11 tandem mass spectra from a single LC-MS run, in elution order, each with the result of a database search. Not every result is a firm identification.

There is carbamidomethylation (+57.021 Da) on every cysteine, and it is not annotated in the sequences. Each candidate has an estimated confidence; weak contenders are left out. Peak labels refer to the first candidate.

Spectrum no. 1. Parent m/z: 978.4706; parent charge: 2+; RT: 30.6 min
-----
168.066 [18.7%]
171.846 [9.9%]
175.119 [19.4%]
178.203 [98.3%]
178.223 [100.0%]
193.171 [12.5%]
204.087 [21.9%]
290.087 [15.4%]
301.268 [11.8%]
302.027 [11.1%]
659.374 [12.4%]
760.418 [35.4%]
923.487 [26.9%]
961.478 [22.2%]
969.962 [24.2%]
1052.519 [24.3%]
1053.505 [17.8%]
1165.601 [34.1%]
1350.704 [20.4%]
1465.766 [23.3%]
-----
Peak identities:
175.119,y(1) +R
760.418,y(6)
923.487,y(7) +Y
1052.519,y(8) +E
1165.601,y(9) +L
1350.704,y(11) +GK
1465.766,y(12) +D
969.962,precursor-NH3++
Possible peptides:
1. TTCQDGKLEYPTCVKR [90%]
Modifications: only the fixed ones | Elemental formula: C81H134N24O28S2 | Calculated mass: 1954.9241 Da | Cleavages seen: 7 of 15 | Measured neutral mass: 1954.927 Da | Residues the ladder does not order: T1-Q4, G6-K7, P11-K15

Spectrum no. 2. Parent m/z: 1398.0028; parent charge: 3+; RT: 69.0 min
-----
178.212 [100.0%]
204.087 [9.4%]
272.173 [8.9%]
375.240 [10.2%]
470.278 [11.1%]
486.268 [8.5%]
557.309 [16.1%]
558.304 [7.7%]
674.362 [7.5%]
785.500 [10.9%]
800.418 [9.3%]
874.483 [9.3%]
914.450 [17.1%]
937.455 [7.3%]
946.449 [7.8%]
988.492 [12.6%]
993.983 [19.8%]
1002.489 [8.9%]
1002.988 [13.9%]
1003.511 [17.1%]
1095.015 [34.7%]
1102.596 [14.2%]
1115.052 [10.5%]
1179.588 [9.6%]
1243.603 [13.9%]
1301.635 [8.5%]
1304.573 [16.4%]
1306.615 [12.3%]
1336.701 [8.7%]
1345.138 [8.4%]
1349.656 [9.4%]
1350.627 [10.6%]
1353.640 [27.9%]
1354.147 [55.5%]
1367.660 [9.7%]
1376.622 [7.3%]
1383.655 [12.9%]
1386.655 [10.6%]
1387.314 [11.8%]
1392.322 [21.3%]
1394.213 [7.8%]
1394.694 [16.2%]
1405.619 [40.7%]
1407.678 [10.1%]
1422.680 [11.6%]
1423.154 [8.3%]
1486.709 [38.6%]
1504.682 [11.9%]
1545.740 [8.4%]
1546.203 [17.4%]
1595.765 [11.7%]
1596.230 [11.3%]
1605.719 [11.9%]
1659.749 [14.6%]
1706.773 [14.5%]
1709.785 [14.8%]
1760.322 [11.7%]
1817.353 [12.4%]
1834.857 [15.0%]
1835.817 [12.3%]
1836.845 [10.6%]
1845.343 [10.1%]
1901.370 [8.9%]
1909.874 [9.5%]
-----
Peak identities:
272.173,y(2) +PR
470.278,y(4) +PT
557.309,y(5) +S
800.418,y(7) +GW
914.450,y(8) +N
1304.573,y(11) +CTE
1405.619,y(12) +T
1504.682,y(13) +V
1605.719,y(14) +T
1706.773,y(15) +T
1834.857,y(16) +Q
1095.015,y(19)++ +PKE
1353.640,y(24)++
1659.749,y(29)++
1845.343,y(33)++
375.240,b(3) +KFV
674.362,b(6) +QGN
874.483,b(8) +TV
1003.511,b(9) +E
1102.596,b(10) +V
1349.656,b(12) +SC
1486.709,b(13) +H
1002.489,b(18)++
1115.052,b(20)++ +PK
1179.588,b(21)++ +E
1243.603,b(22)++ +Q
1394.213,b(25)++ +TTV
1345.138,y(24)-NH3++
1836.845,y(33)-NH3++
486.268,b(4)-NH3
993.983,b(18)-NH3++
1901.370,b(34)-H2O++
1392.322,precursor-NH3+++
1002.988,b(18)++ M+1
1354.147,y(24)++ M+1
Possible peptides:
1. KFVQGNTVEVSCHPGYSLPKEQTTVTCTENGWSPTPR [99%]
Modifications: only the fixed ones | Elemental formula: C181H279N51O60S2 | Calculated mass: 4190.9790 Da | Cleavages seen: 21 of 36 | Measured neutral mass: 4190.987 Da | Residues the ladder does not order: K1-V3, G5-N6, T7-V8, S11-C12, P14-L18, P19-K20, C27-E29, G31-W32, P34-T35, P36-R37

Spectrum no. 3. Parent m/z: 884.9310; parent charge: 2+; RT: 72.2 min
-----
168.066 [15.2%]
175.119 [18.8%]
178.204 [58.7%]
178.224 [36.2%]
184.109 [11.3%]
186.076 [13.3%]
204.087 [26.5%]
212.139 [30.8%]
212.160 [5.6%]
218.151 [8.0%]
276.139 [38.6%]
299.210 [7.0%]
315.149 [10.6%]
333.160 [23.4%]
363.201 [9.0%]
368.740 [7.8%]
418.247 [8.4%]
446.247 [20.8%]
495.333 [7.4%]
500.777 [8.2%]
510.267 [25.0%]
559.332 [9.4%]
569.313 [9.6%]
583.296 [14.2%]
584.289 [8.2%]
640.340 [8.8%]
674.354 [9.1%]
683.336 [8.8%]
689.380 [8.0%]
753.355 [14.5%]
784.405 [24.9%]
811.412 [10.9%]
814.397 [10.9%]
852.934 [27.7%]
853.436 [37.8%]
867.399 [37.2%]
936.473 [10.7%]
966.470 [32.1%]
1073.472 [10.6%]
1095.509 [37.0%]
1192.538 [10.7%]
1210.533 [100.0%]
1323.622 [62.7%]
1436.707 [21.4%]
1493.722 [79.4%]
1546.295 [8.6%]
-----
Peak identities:
175.119,y(1) +R
363.201,y(3) +TS
510.267,y(4) +F
753.355,y(6) +QD
867.399,y(7) +N
966.470,y(8) +V
1095.509,y(9) +E
1210.533,y(10) +D
1323.622,y(11) +I
1436.707,y(12) +L
1493.722,y(13) +G
811.412,y(14)++ +K
276.139,b(2) +M[Oxidation]K
333.160,b(3) +G
446.247,b(4) +L
559.332,b(5) +I
674.354,b(6) +D
1192.538,y(10)-H2O
212.139,b(2)-CH4SO
315.149,b(3)-H2O
495.333,b(5)-CH4SO
418.247,a(4)
852.934,precursor-CH4SO++
299.210,internal-KGL
853.436,precursor-CH4SO++ M+1
Possible peptides:
1. M[Oxidation]KGLIDEVNQDFTSR [99%]
Modifications: oxidation on M1 | Elemental formula: C74H121N21O27S | Calculated mass: 1767.8461 Da | Cleavages seen: 12 of 14 | Measured neutral mass: 1767.847 Da | Residues the ladder does not order: Q10-D11, T13-S14

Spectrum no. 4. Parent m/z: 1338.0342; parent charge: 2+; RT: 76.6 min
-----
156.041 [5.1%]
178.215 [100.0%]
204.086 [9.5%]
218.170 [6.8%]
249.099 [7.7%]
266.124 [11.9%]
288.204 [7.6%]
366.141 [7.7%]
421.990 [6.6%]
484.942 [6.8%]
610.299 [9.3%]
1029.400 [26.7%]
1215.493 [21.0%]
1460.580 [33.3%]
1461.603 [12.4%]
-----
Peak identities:
610.299,y(4)
1460.580,y(11)
266.124,b(2) +HQ
1029.400,b(9)
1215.493,b(10) +W
249.099,b(2)-NH3
Possible peptides:
1. HQSACKDSDWPFCSDEDWNYK [60%]
Measured neutral mass: 2674.054 Da

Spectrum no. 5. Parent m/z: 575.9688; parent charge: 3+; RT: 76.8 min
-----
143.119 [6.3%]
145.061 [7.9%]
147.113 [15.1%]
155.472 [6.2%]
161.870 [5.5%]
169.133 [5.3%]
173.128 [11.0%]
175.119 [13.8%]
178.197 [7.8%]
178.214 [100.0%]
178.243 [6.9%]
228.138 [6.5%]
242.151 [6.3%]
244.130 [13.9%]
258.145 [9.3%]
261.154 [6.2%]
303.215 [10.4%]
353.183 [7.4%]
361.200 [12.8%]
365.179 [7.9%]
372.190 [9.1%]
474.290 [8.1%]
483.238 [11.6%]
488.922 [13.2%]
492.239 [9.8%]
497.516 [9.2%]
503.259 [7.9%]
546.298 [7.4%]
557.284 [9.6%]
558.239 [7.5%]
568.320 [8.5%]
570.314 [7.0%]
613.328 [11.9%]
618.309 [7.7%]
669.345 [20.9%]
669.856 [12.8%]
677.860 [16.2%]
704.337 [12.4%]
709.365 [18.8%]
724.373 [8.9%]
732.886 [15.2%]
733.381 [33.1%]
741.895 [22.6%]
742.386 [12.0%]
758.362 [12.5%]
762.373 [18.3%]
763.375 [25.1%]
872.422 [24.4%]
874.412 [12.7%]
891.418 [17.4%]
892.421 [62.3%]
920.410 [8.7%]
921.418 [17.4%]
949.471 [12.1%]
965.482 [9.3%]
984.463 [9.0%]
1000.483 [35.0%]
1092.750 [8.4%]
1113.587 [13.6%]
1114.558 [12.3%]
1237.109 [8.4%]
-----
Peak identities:
147.113,y(1) +K
303.215,y(2) +R
546.298,y(4) +QD
709.365,y(5) +Y
872.422,y(6) +Y
1000.483,y(7) +Q
1113.587,y(8) +I
557.284,y(8)++
677.860,y(10)++ +QL
741.895,y(11)++ +Q
145.061,b(2) +SG
244.130,b(3) +V
372.190,b(4) +Q
613.328,b(6) +QL
492.239,y(7)-NH3++
669.345,y(10)-NH3++
732.886,y(11)-H2O++
733.381,y(11)-NH3++
Possible peptides:
1. SGVQQLIQYYQDRK [99%]
Modifications: none | Elemental formula: C76H120N22O24 | Calculated mass: 1724.8846 Da | Cleavages seen: 10 of 13 | From protein: Apolipoprotein F (EGK_03804, A0A8J8YD62) | Measured neutral mass: 1724.885 Da | Residues the ladder does not order: S1-G2, Q5-L6, Q11-D12

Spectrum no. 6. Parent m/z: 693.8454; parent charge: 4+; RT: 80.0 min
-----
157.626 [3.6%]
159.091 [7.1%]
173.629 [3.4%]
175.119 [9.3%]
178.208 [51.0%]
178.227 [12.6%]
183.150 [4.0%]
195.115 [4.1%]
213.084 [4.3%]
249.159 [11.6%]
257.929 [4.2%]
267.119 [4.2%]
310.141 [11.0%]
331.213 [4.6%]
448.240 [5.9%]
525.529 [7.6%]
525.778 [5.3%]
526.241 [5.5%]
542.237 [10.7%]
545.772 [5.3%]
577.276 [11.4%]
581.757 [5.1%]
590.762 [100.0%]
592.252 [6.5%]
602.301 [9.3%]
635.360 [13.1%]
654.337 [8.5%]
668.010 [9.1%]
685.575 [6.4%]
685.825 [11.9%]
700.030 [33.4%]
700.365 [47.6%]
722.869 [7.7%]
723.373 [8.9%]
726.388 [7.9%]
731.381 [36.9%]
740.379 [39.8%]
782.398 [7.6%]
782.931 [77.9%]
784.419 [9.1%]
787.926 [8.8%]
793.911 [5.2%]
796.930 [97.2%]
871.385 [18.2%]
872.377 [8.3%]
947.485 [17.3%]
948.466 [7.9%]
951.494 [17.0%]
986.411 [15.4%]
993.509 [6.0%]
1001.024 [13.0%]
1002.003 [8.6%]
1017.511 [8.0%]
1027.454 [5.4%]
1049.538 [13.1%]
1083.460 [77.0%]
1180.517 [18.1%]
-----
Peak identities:
175.119,y(1) +R
448.240,y(3) +CL
577.276,y(4) +E
871.385,y(6) +MY
986.411,y(7) +D
1083.460,y(8) +P
542.237,y(8)++
1180.517,y(9) +P
590.762,y(9)++
635.360,b(5)
740.379,b(13)++
796.930,b(14)++ +L
951.494,b(17)++ +PPD
581.757,y(9)-H2O++
731.381,b(13)-H2O++
787.926,b(14)-H2O++
195.115,internal-PP
310.141,internal-PPD
Possible peptides:
1. HLRLDGNRISETSLPPDMYECLR [90%]
Modifications: only the fixed ones | Elemental formula: C117H190N36O38S2 | Calculated mass: 2771.3483 Da | Cleavages seen: 9 of 22 | From protein: Lumican (LUM, F6PRP0) | Measured neutral mass: 2771.352 Da | Residues the ladder does not order: H1-D5, G6-S13, M18-Y19, C21-L22

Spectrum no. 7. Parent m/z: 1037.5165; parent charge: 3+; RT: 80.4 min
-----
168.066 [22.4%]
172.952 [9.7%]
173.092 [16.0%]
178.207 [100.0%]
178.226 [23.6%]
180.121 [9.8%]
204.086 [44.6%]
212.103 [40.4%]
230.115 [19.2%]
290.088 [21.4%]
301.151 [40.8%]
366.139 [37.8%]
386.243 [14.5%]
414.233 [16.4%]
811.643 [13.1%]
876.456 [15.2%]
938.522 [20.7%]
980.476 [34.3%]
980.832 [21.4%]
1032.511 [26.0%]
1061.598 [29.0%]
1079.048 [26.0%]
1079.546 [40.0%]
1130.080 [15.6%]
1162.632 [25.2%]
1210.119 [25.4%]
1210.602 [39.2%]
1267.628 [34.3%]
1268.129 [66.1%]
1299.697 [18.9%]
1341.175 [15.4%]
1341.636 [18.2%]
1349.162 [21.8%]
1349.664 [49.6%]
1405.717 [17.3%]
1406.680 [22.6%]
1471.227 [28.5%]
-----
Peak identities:
1061.598,y(10)
1162.632,y(11) +T
1299.697,y(12) +H
876.456,y(15)++ +HWE
1079.048,y(18)++ +NKY
1210.119,y(20)++ +YV
1267.628,y(21)++ +D
1349.162,y(22)++ +Y
1405.717,y(23)++ +L
173.092,b(2) +AT
230.115,b(3) +G
301.151,b(4) +A
414.233,b(5) +L
212.103,b(3)-H2O
1341.636,b(12)-H2O
386.243,a(5)
1079.546,y(18)++ M+1
1268.129,y(21)++ M+1
1349.664,y(22)++ M+1
Possible peptides:
1. ATGALYDYVNKYHWEHTGLTLREASSK [90%]
Modifications: none | Elemental formula: C140H208N38O43 | Calculated mass: 3109.5257 Da | Cleavages seen: 11 of 26 | Measured neutral mass: 3109.528 Da | Residues the ladder does not order: A1-T2, Y8-V9, N10-Y12, H13-E15, G18-K27

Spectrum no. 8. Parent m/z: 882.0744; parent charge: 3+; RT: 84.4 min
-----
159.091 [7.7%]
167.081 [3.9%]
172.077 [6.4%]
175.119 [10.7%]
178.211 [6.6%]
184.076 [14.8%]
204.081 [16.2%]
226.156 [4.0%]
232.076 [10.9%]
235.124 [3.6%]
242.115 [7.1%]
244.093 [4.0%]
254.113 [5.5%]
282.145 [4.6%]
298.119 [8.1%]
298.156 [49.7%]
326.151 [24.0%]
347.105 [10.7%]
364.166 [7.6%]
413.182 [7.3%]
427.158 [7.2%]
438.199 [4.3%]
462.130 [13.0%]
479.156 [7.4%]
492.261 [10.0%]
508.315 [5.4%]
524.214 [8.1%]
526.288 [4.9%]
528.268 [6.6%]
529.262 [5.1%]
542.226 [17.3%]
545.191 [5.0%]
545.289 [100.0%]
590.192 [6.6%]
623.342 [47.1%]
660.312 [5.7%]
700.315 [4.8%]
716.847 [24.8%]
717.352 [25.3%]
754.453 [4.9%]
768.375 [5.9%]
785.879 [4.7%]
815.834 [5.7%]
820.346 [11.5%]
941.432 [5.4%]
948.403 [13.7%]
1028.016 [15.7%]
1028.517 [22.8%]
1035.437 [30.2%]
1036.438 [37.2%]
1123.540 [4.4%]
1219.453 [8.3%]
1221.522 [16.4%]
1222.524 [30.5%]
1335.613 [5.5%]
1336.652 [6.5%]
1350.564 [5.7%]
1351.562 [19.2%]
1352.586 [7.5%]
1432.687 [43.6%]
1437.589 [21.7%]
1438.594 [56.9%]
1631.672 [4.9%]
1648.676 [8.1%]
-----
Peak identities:
364.166,y(3) +CGK
492.261,y(4) +K
768.375,y(6) +FE
1123.540,y(9) +QVQ
1335.613,y(11) +PD
1432.687,y(12) +P
716.847,y(12)++
1028.016,y(18)++
232.076,b(2) +CA
347.105,b(3) +D
462.130,b(4) +D
590.192,b(5) +Q
1631.672,b(15)-H2O
204.081,a(2)
717.352,y(12)++ M+1
1028.517,y(18)++ M+1
Possible peptides:
1. CADDQPPSILDPPDQVQFEKCGK [90%]
Modifications: only the fixed ones | Elemental formula: C112H174N30O40S2 | Calculated mass: 2643.1945 Da | Cleavages seen: 10 of 22 | Measured neutral mass: 2643.201 Da | Residues the ladder does not order: C1-A2, P6-D11, P13-D14, Q15-Q17, F18-E19, C21-K23

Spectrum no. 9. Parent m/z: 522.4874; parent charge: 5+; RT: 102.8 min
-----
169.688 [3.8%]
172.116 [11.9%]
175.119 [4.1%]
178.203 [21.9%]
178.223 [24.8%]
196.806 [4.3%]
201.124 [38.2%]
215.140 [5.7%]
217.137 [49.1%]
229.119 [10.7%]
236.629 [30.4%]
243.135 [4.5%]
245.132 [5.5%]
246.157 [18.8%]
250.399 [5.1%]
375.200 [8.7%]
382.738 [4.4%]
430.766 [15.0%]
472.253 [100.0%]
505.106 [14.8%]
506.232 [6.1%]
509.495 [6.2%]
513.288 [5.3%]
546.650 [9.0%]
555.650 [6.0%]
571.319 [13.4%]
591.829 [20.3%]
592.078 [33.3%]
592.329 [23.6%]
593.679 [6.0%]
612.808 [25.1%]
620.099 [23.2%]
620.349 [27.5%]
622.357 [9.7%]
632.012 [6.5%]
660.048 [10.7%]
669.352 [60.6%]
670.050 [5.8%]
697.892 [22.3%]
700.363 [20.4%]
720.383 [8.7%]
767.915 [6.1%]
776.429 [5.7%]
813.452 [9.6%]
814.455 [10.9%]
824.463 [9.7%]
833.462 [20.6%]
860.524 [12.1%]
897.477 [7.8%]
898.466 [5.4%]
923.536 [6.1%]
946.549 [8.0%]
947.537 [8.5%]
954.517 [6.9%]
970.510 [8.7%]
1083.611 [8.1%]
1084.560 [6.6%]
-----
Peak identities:
175.119,y(1) +R
246.157,y(2) +A
375.200,y(3) +E
472.253,y(4) +P
236.629,y(4)++
571.319,y(5) +V
700.363,y(6) +E
813.452,y(7) +L
697.892,y(12)++
245.132,b(2) +ML
814.455,y(14)-NH3++
217.137,a(2)
Possible peptides:
1. MLTSERVFIHPGWKLLEVPEAR [90%]
Modifications: none | Elemental formula: C120H190N32O31S | Calculated mass: 2607.3995 Da | Cleavages seen: 9 of 21 | Measured neutral mass: 2607.401 Da | Residues the ladder does not order: M1-L2, T3-H10, P11-L15

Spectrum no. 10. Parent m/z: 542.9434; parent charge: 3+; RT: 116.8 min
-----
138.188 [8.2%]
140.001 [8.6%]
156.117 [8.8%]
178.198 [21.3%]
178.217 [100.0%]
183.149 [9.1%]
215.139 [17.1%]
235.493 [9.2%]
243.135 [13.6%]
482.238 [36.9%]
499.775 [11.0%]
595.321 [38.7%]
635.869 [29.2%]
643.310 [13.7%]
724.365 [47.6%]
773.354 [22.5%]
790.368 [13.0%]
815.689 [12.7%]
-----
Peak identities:
482.238,y(4)
595.321,y(5) +I
724.365,y(6) +E
643.310,b(6)
790.368,b(7) +F
773.354,b(7)-NH3
215.139,internal-TL
243.135,internal-LE
Possible peptides:
1. QGETLNFLEIGYSR [90%]
Modifications: none | Elemental formula: C72H111N19O24 | Calculated mass: 1625.8049 Da | Cleavages seen: 5 of 13 | From protein: Extracellular matrix protein 1 (ECM1, A0A5K1UPK1) | Measured neutral mass: 1625.808 Da | Residues the ladder does not order: Q1-N6, G11-R14

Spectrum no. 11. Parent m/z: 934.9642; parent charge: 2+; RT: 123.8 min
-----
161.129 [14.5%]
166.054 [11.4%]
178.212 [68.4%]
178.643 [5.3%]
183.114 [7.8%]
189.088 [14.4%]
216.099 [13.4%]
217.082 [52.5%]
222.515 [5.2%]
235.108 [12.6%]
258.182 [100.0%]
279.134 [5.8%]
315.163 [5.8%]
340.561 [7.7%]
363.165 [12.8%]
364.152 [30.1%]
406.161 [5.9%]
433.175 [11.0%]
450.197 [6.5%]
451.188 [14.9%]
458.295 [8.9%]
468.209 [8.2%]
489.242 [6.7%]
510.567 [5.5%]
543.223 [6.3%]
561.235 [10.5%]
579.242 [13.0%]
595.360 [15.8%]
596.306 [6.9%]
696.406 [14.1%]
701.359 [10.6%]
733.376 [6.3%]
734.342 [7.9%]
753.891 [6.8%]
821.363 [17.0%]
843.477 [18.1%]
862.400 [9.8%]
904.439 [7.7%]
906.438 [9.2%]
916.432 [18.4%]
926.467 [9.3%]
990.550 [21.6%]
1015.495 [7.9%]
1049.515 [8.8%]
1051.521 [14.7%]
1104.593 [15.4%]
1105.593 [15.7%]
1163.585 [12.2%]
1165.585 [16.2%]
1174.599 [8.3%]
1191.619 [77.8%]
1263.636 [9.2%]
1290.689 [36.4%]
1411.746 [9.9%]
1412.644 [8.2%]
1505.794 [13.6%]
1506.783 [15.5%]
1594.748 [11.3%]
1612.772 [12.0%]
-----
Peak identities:
1290.689,y(11)
1505.794,y(13) +SQ
217.082,b(2) +SE
364.152,b(3) +F
451.188,b(4) +S
579.242,b(5) +Q
701.359,y(12)-NH3++
433.175,b(4)-H2O
561.235,b(5)-H2O
189.088,a(2)
363.165,internal-FSQ
Possible peptides:
1. SEFSQLSNFFTHSLPK [90%]
Modifications: none | Elemental formula: C86H125N21O26 | Calculated mass: 1867.9105 Da | Cleavages seen: 4 of 15 | From protein: Histidine-rich glycoprotein (HRG, F6ZZL9) | Measured neutral mass: 1867.914 Da | Residues the ladder does not order: S1-E2, L6-K16

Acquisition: The sample was sourced from Macaca mulatta. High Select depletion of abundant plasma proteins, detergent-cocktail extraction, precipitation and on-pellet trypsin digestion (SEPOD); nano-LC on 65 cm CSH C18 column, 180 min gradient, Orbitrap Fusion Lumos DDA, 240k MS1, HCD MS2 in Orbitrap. Sample conditions: material: depleted plasma; health: cortical injury of primary motor cortex; time: 14 days after injury (before second infusion). Digestion: trypsin. MS2 spectra: HCD, acquired on Orbitrap Fusion Lumos.